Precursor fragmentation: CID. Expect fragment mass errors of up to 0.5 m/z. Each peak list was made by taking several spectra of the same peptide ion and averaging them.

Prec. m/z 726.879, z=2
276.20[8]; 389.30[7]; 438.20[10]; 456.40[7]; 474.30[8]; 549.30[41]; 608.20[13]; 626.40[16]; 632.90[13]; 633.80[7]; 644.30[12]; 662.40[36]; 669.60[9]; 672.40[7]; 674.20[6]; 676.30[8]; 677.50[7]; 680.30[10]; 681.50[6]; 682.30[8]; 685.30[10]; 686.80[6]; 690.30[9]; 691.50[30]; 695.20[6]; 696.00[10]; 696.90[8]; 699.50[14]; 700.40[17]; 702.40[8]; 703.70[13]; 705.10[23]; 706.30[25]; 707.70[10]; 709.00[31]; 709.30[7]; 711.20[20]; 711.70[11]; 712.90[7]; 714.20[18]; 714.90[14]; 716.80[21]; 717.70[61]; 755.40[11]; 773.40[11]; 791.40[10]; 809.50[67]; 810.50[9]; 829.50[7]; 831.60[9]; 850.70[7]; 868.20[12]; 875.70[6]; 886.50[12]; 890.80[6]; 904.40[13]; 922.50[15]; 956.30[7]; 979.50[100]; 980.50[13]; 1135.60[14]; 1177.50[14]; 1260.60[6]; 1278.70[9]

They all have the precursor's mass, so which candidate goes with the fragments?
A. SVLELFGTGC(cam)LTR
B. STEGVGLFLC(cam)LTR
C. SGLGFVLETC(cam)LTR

(B)
Matched b and y ion counts: 9 for A, 15 for B and 7 for C.

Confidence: confident
Peaks accounted for:
mz,ion
276.20,y2
389.30,y3
549.30,y4
662.40,y5
809.50,y6
922.50,y7
979.50,y8
1135.60,y10
632.90,y11²⁺
474.30,b5
644.30,b7
791.40,b8
904.40,b9
1177.50,b11
1278.70,b12
773.40,b8-H2O
886.50,b9-H2O
1260.60,b12-H2O
717.70,parent-H2O²⁺
810.50,y6+i
980.50,y8+i